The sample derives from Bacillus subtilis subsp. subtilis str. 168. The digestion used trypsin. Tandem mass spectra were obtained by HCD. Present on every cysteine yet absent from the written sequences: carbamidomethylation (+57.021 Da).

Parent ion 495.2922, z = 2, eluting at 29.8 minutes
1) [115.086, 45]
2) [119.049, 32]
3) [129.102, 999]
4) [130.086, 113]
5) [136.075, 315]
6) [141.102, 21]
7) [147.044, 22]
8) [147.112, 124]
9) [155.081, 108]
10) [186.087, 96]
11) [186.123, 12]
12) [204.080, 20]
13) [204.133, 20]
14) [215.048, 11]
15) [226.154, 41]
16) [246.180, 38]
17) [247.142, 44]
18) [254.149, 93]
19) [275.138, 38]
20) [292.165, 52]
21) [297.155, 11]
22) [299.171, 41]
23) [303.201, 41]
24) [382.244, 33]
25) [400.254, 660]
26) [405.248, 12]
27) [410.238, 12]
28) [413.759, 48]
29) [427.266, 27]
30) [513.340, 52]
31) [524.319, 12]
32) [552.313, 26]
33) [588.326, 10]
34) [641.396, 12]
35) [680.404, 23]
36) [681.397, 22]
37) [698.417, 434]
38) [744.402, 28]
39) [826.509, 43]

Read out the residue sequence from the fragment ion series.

Taking the precursor at m/z 495.2922 with its charge of 2+, we get a neutral mass of 988.570 Da.

y series (read from the C-terminus; start 19.018, water plus a proton):
y1 147.112: +128.094 = K
y2 246.180: +99.068 = V
y3 303.201: +57.021 = G
y4 400.254: +97.053 = P
y5 513.340: +113.086 = L/I
y6 641.396: +128.056 = Q
y7 698.417: +57.021 = G
y8 826.509: +128.092 = K
Last y ion to whole peptide (MH+): 163.07 = Y

b ions in order from the N-terminus, measured from a proton (1.007):
b2 292.165: +291.158 = a gap that fits K + Y (order open)
b 744.402: +452.237 = a gap of unknown composition
Last b ion to MH+ minus water: 227.16 = a gap that fits K + V (order open)

The peptide matched here is YKGQIPGVK; its mass is calculated as 988.571 Da. The ladders do not distinguish L from I.

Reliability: almost certain, 99%
Interpreted peaks: y1-H2O = 129.102, y1-NH3 = 130.086, imm(Y) = 136.075, y1 = 147.112, PG internal = 155.081, GQ internal = 186.087, KG internal = 186.123, y2 = 246.180, PGV internal = 254.149, b2-NH3 = 275.138, b2 = 292.165, GQI internal = 299.171, y3 = 303.201, y4-H2O = 382.244, y4 = 400.254, y8-NH3++ = 405.248, y8++ = 413.759, KGQI internal = 427.266, y5 = 513.340, y6 = 641.396, y7-NH3 = 681.397, y7 = 698.417, b7 = 744.402, y8 = 826.509